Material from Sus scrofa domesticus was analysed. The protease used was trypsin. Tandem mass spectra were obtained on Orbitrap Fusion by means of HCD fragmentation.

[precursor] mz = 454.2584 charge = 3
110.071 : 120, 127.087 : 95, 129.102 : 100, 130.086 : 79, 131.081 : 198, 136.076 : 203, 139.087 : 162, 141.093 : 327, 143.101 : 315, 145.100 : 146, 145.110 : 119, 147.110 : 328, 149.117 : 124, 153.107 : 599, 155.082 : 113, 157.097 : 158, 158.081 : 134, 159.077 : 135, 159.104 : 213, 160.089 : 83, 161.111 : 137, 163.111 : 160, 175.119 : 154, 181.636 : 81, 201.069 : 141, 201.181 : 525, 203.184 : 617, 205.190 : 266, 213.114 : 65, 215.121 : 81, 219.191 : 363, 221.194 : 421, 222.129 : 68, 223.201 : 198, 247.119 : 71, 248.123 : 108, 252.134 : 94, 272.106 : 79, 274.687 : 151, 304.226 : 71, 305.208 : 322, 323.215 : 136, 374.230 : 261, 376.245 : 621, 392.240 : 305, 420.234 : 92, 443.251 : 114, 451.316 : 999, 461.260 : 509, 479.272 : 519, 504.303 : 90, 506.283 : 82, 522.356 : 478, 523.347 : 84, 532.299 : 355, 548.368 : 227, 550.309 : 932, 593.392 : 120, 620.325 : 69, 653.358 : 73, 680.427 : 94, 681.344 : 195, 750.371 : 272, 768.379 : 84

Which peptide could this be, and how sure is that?
#1 (itraq8)-SSAMSAAK(itraq8), almost certain

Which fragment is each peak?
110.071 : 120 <n/a>, 127.087 : 95 <n/a>, 129.102 : 100 <n/a>, 130.086 : 79 <n/a>, 131.081 : 198 <n/a>, 136.076 : 203 <n/a>, 139.087 : 162 <n/a>, 141.093 : 327 <n/a>, 143.101 : 315 <n/a>, 145.100 : 146 <n/a>, 145.110 : 119 <n/a>, 147.110 : 328 <n/a>, 149.117 : 124 <n/a>, 153.107 : 599 <n/a>, 155.082 : 113 <n/a>, 157.097 : 158 <n/a>, 158.081 : 134 <n/a>, 159.077 : 135 <n/a>, 159.104 : 213 <n/a>, 160.089 : 83 <n/a>, 161.111 : 137 <n/a>, 163.111 : 160 <n/a>, 175.119 : 154 <n/a>, 181.636 : 81 <n/a>, 201.069 : 141 <n/a>, 201.181 : 525 <n/a>, 203.184 : 617 <n/a>, 205.190 : 266 <n/a>, 213.114 : 65 <n/a>, 215.121 : 81 <n/a>, 219.191 : 363 <n/a>, 221.194 : 421 <n/a>, 222.129 : 68 <n/a>, 223.201 : 198 <n/a>, 247.119 : 71 <n/a>, 248.123 : 108 <n/a>, 252.134 : 94 <n/a>, 272.106 : 79 <n/a>, 274.687 : 151 <n/a>, 304.226 : 71 <n/a>, 305.208 : 322 <tag ion>, 323.215 : 136 <n/a>, 374.230 : 261 <n/a>, 376.245 : 621 <n/a>, 392.240 : 305 <b1>, 420.234 : 92 <n/a>, 443.251 : 114 <n/a>, 451.316 : 999 <y1>, 461.260 : 509 <b2-H2O>, 479.272 : 519 <b2>, 504.303 : 90 <n/a>, 506.283 : 82 <n/a>, 522.356 : 478 <y2>, 523.347 : 84 <n/a>, 532.299 : 355 <b3-H2O>, 548.368 : 227 <n/a>, 550.309 : 932 <b3>, 593.392 : 120 <y3>, 620.325 : 69 <n/a>, 653.358 : 73 <a4>, 680.427 : 94 <y4>, 681.344 : 195 <b4>, 750.371 : 272 <b5-H2O>, 768.379 : 84 <b5>

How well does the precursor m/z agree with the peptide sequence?
Calculated m/z: 454.2620; error: -7.9 ppm.

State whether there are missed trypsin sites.
Missed sites: 0.